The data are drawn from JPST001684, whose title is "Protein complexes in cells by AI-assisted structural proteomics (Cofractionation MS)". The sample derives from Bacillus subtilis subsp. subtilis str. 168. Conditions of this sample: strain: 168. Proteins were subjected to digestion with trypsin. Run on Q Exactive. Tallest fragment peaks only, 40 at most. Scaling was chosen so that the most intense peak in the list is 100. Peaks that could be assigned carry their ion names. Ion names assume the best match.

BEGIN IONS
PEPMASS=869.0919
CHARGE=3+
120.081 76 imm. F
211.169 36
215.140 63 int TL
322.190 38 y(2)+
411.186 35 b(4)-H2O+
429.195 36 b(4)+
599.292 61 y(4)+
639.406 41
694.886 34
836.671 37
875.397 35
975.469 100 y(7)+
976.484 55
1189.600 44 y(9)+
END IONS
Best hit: EGLEIQNESMTLATITFQNYFR, probability 60%
Precursor neutral mass: 2604.254 Da